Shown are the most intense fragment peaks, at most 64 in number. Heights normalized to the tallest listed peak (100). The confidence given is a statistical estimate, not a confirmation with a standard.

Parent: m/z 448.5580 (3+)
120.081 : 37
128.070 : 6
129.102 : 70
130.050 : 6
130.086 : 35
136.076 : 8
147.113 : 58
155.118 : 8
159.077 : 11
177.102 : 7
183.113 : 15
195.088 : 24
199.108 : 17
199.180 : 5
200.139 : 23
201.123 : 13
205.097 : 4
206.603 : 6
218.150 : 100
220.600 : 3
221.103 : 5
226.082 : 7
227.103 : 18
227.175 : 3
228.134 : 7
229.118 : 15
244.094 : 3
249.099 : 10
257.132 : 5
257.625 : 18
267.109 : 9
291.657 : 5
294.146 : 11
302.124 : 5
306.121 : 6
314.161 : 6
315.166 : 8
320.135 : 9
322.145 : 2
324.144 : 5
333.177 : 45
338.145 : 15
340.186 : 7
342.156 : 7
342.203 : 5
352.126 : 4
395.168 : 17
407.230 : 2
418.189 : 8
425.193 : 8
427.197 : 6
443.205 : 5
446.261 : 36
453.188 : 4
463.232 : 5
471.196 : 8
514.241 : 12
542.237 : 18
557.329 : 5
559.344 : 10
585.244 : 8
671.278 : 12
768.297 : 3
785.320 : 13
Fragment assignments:
ion	m/z
y2	218.150
y1-H2O	129.102
y1	147.113
y3	333.177
imm. F	120.081
y4	446.261
y1-NH3	130.086
int(HG)	195.088
y2-H2O	200.139
b5	542.237
b4	395.168
int(LD)	229.118
b3	338.145
y2-NH3	201.123
b7	785.320
b6	671.278
a5	514.241
y5	559.344
int(Q[+0.9840]H)	267.109
b3-H2O	320.135
y3-H2O	315.166
int(Q[+0.9840]HGF)	471.196
int(GF-CO)	177.102
int(HGF)	342.156
int(NL)	228.134
int(EN-H2O)	226.082
int(LLD)	342.203
int(LL-CO)	199.180
int(GF)	205.097
b7-NH3	768.297
int(EN)	244.094
int(LL)	227.175
Top candidate: AQ[+0.9840]HGFENLLDAK [0.98]
Elemental formula: C59H90N16O20; Calculated monoisotopic mass: 1342.6517 Da; Precursor error: +0.3 ppm; Matched intensity: 73%; Cleavages seen: 9 of 11; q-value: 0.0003; Protein match: Major outer sheath protein (TDE_0405, F7IWF6); Observed mass: 1342.652 Da; Residues whose order the peaks leave open: A1-H3

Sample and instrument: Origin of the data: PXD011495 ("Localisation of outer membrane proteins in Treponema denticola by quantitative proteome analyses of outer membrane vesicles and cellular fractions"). Taxonomy: Treponema denticola ATCC 35405. Digestion: trypsin. Acquired on Q Exactive with HCD.